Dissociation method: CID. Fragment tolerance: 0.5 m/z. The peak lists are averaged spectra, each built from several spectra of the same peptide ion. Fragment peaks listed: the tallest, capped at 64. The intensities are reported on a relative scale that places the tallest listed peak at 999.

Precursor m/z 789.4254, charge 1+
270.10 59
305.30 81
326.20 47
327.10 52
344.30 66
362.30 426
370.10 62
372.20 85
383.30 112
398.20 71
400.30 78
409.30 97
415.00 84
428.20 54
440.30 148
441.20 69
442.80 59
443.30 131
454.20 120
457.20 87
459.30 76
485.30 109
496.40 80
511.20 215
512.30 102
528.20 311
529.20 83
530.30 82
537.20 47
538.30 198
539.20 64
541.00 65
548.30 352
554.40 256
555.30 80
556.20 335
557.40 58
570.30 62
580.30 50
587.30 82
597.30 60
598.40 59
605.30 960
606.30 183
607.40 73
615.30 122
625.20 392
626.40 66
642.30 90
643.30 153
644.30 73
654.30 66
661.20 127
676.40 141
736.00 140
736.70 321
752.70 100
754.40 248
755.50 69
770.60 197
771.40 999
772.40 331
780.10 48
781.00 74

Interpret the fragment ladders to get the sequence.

Neutral precursor mass: 788.418 Da, from m/z 789.4254 at charge 1+.

y ladder, starting at 19.018 for water plus a proton, read from the C-terminus:
y? 362.30: +343.28 = an unassigned stretch
y? 548.30: +186.00 = W
y? 605.30: +57.00 = G
y? 676.40: +71.10 = A
Subtracting the last y ion from MH+: 113.03 = L/I

Reading the b ions from the N-terminus, with a proton (1.007) as the start:
b? 485.30: +484.29 = an unassigned stretch
b? 556.20: +70.90 = A
b? 643.30: +87.10 = S
From the last b ion to the whole peptide (MH+ - H2O): 128.11 = K/Q

The complement of y 362.30 lies 57.17 from b 485.30: G

So the match is LAGWGASK, and its mass works out to 788.418 Da. Note that the steps do not separate L from I or K from Q.

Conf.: secure
Peak assignments: 362.30 y4, 485.30 b5, 528.20 a6, 538.30 b6-H2O, 539.20 b6-H2O M+1, 548.30 y5, 556.20 b6, 587.30 y6-H2O, 605.30 y6, 606.30 y6 M+1, 615.30 a7, 625.20 b7-H2O, 643.30 b7, 644.30 b7 M+1, 676.40 y7, 771.40 precursor-H2O